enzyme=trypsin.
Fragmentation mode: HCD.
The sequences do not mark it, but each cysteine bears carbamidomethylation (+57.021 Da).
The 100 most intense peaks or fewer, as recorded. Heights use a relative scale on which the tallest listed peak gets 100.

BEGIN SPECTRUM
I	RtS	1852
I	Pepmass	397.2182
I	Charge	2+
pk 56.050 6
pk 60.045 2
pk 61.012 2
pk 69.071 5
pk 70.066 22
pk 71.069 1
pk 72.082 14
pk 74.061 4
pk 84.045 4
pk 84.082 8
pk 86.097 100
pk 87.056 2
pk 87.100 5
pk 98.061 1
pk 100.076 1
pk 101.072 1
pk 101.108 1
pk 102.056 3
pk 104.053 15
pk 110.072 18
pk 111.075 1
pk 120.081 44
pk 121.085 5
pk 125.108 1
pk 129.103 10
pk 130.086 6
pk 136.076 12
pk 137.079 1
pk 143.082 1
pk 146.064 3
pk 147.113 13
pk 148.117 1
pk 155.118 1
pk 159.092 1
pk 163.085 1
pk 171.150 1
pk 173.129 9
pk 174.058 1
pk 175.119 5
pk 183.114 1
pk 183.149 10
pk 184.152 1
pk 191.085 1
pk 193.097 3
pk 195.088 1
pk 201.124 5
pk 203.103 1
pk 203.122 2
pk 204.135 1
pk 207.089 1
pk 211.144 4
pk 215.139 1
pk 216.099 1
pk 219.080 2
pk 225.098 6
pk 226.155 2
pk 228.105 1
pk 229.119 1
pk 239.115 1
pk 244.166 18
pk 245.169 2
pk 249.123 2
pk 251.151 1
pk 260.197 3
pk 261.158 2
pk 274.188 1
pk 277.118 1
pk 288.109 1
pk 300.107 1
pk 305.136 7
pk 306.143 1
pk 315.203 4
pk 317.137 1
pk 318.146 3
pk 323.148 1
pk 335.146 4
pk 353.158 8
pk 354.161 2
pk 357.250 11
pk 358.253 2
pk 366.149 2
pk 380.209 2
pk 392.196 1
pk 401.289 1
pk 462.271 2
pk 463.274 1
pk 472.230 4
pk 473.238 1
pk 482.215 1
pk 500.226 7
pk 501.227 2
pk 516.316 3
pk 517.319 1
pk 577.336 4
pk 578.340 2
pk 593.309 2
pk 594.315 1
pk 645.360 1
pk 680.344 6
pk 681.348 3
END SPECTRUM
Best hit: LSMFAPK (confident)
Mods: none | Calculated mass: 792.4204 Da | Backbone bonds with an ion: 6 of 6 | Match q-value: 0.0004 | Neutral mass: 792.422 Da | Order not fixed by the main ion series: none
Interpreted peaks: imm(L/I) at 86.097; imm(F) at 120.081; imm(P) at 70.066; y2 at 244.166; imm(M) at 104.053; y1 at 147.113; y1-H2O at 129.103; a2 at 173.129; imm(K-NH3) at 84.082; y1-NH3 at 130.086; y6 at 680.344; imm(L/I) M+1 at 87.100; b2 at 201.124; imm(F) M+1 at 121.085; y3 at 315.203; y6 M+1 at 681.348; y5 at 593.309; internal-SMF at 366.149; y2-H2O at 226.155; internal-SM at 219.080; y4 at 462.271; y2 M+1 at 245.169; imm(S) at 60.045; imm(P) M+1 at 71.069; y1 M+1 at 148.117; b2-H2O at 183.114; internal-SM-CO at 191.085; imm(K) at 101.108; y4 M+1 at 463.274; y5 M+1 at 594.315
Likely interfering peptide: HSQFIGYPIK, 3+, precursor 397.22. Ions: b2 at 225.098; y2 at 260.197; b3 at 353.158; y3 at 357.250; b4 at 500.226; y5 at 577.336